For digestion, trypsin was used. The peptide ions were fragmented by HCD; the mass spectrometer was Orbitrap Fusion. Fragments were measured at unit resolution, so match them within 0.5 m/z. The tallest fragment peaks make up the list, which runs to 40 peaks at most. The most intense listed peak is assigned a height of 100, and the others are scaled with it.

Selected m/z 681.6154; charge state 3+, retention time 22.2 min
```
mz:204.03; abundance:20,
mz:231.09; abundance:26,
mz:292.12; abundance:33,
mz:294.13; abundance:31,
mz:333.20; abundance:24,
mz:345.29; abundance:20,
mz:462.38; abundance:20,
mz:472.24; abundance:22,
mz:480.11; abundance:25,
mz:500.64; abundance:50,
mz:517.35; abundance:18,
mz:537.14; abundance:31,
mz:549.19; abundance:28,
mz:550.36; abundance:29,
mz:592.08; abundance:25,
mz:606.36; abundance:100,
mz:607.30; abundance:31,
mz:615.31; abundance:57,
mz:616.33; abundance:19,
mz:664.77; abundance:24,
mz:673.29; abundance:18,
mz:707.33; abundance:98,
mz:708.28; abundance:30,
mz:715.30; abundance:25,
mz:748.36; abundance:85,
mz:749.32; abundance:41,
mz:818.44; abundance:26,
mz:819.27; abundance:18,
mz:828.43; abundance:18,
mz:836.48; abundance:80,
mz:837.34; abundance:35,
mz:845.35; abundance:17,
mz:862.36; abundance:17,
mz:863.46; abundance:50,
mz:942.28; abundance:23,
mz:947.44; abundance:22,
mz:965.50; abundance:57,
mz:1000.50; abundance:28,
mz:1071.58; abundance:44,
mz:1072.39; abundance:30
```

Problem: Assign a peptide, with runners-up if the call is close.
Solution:
1. QKEMSEEDTEETGSEEGK, 0.99

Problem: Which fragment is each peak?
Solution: y6 (606.36), y7 (707.33), y8 (836.48), y9 (965.50), y8 13C (837.34), y6 13C (607.30), y7 13C (708.28), y5 (549.19), y8-H2O (818.44), b6-H2O (715.30), y3 (333.20), y9-H2O (947.44), y4 (462.38), b4 (517.35), y8-H2O 13C (819.27), b7 (862.36), b7-NH3 (845.35)

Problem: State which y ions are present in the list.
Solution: y3, y4, y5, y6, y7, y8 and y9.

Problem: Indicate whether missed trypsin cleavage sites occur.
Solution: Yes, 1; the enzyme did not cut after K2.